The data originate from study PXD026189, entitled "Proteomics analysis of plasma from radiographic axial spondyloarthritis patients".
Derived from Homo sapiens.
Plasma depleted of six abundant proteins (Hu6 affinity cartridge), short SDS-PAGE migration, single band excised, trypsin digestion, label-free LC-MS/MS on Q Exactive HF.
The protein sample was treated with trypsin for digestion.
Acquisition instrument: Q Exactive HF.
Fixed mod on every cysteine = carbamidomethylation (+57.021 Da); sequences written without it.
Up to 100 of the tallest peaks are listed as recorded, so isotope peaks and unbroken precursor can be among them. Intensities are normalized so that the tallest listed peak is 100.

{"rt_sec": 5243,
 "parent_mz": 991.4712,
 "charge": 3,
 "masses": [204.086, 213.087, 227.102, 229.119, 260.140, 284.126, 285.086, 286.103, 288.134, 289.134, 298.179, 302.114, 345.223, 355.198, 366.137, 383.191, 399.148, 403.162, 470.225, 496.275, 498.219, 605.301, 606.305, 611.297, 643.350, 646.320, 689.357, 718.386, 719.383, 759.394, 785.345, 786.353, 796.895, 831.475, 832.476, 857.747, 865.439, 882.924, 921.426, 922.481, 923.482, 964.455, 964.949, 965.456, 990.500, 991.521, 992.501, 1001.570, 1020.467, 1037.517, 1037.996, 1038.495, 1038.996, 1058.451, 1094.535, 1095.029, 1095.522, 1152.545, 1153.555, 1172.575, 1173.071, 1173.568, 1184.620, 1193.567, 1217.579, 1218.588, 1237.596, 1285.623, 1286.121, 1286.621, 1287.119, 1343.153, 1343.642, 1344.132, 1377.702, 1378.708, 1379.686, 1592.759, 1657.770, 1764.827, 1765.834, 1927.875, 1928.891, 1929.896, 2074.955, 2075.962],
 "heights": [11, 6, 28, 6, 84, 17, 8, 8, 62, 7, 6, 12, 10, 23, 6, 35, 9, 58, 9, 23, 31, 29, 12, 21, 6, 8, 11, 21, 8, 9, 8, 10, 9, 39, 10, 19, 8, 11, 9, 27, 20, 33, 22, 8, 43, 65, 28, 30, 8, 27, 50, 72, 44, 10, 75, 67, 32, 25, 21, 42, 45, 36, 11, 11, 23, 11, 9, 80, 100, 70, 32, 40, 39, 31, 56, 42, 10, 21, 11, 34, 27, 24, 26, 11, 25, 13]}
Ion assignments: 1286.121 [y22++ isotope], 260.140 [a2+], 1285.623 [y22++], 1094.535 [y18++], 1038.495 [y17++ isotope], 1286.621 [y22++ 2nd isotope], 1095.029 [y18++ isotope], 288.134 [b2+], 403.162 [b3+], 1377.702 [y11+], 1037.996 [y17++], 1173.071 [y20++ isotope], 1038.996 [y17++ 2nd isotope], 1172.575 [y20++], 1378.708 [y11+ isotope], 1343.153 [y23++], 1173.568 [y20++ 2nd isotope], 383.191 [internal PEGV], 1764.827 [y15+], 964.455 [y16++], 1095.522 [y18++ 2nd isotope], 1287.119 [y22++ 3rd isotope], 227.102 [internal PE], 922.481 [y7+], 1037.517 [y8+], 1765.834 [y15+ isotope], 1928.891 [y16+ isotope], 1152.545 [y9+], 2074.955 [y17+], 1927.875 [y16+], 496.275 [internal PEGVI], 964.949 [y16++ isotope], 1592.759 [y13+], 1153.555 [y9+ isotope], 923.482 [y7+ isotope], 284.126 [internal PEG], 2075.962 [y17+ isotope], 302.114 [internal WD], 882.924 [y15++], 689.357 [y11++], 1929.896 [y16+ 2nd isotope], 345.223 [y3+], 796.895 [y13++], 399.148 [internal DPEG], 785.345 [b7+], 965.456 [y16++ 2nd isotope], 289.134 [b2+ isotope], 213.087 [internal DP]
Likeliest peptide: TWDPEGVIFYGDTNPKDDWFMLGLR
How sure: 99%
Mods: none
Formula: C138H194N32O40S
Theoretical neutral mass: 2971.3851 Da
Mass error: +2.2 ppm
Matched intensity: 71%
Bond coverage: 13 of 24
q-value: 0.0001
Stretches of unproven order: T1-W2, P4-E5, G6-V7, G11-D12, T13-N14, P15-K16, W19-L22, G23-R25